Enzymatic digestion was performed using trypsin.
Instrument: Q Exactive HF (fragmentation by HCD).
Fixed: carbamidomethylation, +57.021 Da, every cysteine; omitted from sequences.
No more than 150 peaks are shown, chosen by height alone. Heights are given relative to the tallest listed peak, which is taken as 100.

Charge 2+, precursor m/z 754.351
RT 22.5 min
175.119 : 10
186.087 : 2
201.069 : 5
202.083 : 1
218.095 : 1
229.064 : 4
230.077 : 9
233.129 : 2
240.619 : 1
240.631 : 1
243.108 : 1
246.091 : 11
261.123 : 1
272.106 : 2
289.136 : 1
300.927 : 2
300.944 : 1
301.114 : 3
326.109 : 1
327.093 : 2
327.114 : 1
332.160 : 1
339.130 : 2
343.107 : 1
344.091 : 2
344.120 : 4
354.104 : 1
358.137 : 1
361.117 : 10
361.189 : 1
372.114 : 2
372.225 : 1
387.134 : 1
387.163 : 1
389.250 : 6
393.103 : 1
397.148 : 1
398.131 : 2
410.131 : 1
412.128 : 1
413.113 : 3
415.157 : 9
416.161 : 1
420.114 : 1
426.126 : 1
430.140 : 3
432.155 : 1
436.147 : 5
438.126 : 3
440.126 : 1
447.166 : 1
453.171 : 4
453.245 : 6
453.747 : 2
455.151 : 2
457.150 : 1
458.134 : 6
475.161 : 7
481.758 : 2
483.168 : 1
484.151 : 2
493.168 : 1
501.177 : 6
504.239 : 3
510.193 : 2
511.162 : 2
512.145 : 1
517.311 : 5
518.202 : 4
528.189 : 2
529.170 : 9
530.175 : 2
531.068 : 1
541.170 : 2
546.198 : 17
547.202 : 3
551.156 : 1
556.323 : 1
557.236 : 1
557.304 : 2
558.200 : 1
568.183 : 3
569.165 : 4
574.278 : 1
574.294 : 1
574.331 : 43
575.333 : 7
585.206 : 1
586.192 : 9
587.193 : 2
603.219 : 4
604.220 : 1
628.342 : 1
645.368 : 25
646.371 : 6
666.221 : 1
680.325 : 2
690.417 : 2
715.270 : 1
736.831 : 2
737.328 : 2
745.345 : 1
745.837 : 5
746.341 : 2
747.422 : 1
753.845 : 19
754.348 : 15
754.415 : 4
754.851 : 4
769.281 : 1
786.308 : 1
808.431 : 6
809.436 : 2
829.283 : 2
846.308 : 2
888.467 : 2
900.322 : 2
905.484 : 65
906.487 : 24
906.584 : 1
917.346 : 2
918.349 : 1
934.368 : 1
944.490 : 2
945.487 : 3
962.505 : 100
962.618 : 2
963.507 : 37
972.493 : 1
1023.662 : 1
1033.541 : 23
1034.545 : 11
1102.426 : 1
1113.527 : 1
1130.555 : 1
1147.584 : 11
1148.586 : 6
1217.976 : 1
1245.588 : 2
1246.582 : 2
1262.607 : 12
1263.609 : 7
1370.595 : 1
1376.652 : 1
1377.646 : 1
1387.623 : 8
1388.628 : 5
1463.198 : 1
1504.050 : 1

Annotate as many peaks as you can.
175.12 [y(1)], 389.25 [y(2)], 517.31 [y(3)], 574.33 [y(4)], 645.37 [y(5)], 808.43 [y(6)], 905.48 [y(7)], 453.25 [y(7)(2+)], 962.51 [y(8)], 481.76 [y(8)(2+)], 1033.54 [y(9)], 1147.58 [y(10)], 574.29 [y(10)(2+)], 1262.61 [y(11)], 1376.65 [y(12)], 246.09 [b(2)], 361.12 [b(3)], 475.16 [b(4)], 546.20 [b(5)], 603.22 [b(6)], 934.37 [b(9)], 372.23 [y(2)-NH3], 556.32 [y(4)-H2O], 557.30 [y(4)-NH3], 628.34 [y(5)-NH3], 945.49 [y(8)-NH3], 1130.56 [y(10)-NH3], 1245.59 [y(11)-NH3], 229.06 [b(2)-NH3], 343.11 [b(3)-H2O], 344.09 [b(3)-NH3], 457.15 [b(4)-H2O], 458.13 [b(4)-NH3], 528.19 [b(5)-H2O], 529.17 [b(5)-NH3], 585.21 [b(6)-H2O], 586.19 [b(6)-NH3], 846.31 [b(8)-NH3], 917.35 [b(9)-NH3], 1102.43 [b(11)-NH3], 218.10 [a(2)], 447.17 [a(4)], 518.20 [a(5)], 745.35 [prec-H2O(2+)], 745.84 [prec-NH3(2+)], 754.35 [prec(2+)], 186.09 [internal-NA], 202.08 [internal-ND-CO], 230.08 [internal-ND], 233.13 [internal-PY-CO], 243.11 [internal-NAG], 261.12 [internal-PY], 301.11 [internal-DNA], 332.16 [internal-PYA], 344.12 [internal-NDN], 358.14 [internal-DNAG], 415.16 [internal-NDNA], 416.16 [internal-NDNA+i], 453.75 [y(7)(2+)+i], 530.18 [b(5)-NH3+i], 547.20 [b(5)+i], 575.33 [y(4)+i], 587.19 [b(6)-NH3+i], 604.22 [b(6)+i], 646.37 [y(5)+i], 746.34 [prec-NH3(2+)+i], 754.85 [prec(2+)+i], 809.44 [y(6)+i], 906.49 [y(7)+i], 918.35 [b(9)-NH3+i], 963.51 [y(8)+i], 1034.55 [y(9)+i], 1148.59 [y(10)+i], 1246.58 [y(11)-NH3+i], 1263.61 [y(11)+i], 1377.65 [y(12)+i]

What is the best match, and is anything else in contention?
MNDNAGPYAGQK(+86.04)R
Probability: 90%

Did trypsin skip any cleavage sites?
Zero missed sites.

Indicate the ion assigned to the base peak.
The ion observed at m/z 962.505 is y(8). It represents the last 8 residues (GPYAGQKR), charge 1+.